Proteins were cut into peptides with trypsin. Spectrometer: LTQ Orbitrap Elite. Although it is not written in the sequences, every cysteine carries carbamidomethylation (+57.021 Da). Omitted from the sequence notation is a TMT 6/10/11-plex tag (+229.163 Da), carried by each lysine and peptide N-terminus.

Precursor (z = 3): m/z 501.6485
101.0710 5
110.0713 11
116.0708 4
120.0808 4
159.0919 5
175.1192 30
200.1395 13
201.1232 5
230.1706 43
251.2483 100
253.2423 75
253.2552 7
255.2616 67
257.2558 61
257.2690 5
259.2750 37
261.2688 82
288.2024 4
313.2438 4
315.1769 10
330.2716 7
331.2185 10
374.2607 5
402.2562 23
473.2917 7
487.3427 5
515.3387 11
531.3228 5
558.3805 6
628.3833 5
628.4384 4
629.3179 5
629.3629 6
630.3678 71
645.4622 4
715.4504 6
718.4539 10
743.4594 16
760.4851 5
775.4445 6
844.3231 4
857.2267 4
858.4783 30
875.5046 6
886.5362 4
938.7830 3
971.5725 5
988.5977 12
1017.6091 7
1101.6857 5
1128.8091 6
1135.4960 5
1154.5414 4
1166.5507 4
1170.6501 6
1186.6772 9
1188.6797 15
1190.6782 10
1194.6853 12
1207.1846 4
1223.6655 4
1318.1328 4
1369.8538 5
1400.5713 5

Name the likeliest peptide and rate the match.
- TALDIDKLR | 99%

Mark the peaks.
y1 = 175.1192, intact tag = 230.1706, y2 = 288.2024, b1 = 331.2185, a2 = 374.2607, b2 = 402.2562, a3 = 487.3427, b3 = 515.3387, y3-NH3 = 628.4384, b4 = 630.3678, y3 = 645.4622, y4 = 760.4851, b6 = 858.4783, y6-NH3 = 971.5725, y6 = 988.5977, y7 = 1101.6857

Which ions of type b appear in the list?
b1, b2, b3, b4 and b6.